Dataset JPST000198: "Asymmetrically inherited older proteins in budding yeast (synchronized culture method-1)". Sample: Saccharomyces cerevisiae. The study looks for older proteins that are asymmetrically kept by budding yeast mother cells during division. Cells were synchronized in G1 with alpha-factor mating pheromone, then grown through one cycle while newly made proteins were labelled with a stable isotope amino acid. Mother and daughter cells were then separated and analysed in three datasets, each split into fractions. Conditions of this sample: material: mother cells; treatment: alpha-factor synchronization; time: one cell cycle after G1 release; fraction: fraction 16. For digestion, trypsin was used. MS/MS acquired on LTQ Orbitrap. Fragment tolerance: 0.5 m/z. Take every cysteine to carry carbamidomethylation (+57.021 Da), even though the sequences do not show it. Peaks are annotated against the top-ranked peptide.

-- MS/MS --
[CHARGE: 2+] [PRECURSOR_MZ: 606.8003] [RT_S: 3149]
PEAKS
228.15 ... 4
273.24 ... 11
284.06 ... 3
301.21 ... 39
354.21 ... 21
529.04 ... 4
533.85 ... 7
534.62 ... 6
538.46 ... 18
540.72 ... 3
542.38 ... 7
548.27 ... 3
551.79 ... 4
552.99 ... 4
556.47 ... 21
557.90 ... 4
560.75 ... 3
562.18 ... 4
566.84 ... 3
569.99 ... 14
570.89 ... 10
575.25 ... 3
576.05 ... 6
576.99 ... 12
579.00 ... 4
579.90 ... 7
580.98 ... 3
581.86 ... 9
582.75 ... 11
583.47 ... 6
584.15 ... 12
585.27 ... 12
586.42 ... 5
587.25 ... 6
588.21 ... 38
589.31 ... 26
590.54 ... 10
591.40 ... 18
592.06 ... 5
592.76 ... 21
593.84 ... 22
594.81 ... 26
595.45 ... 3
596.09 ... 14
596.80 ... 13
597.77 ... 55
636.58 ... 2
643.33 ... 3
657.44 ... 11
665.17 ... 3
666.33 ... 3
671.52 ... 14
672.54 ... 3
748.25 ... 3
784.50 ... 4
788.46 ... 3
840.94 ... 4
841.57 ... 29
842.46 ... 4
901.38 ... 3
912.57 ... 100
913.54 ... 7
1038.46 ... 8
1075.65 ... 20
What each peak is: 556.47 (y4); 671.52 (y5 +D); 784.50 (y6 +I); 841.57 (y7 +G); 912.57 (y8 +A); 1075.65 (y9 +Y); 301.21 (b2 +HY); 542.38 (b5 +AGI); 657.44 (b6 +D); 788.46 (b7 +M); 1038.46 (b9 +LH); 354.21 (b3-H2O); 273.24 (a2); 538.46 (y4-H2O or y9^2+); 597.77 (prec-H2O^2+); 672.54 (y5 isotope); 842.46 (y7 isotope); 913.54 (y8 isotope)
Potential peptides:
1. HYAGIDMLHR - 99%
Mods: none
Elemental formula: C53H81N17O14S
Calculated monoisotopic mass: 1211.5870 Da
Share of listed intensity explained: 49%
Bonds covered: 8 of 9
Source protein: Protein ZPS1 (ZPS1, Q12512)
Protein positions: 178-187
Species: Saccharomyces cerevisiae
Order not shown by the fragments: L8-H9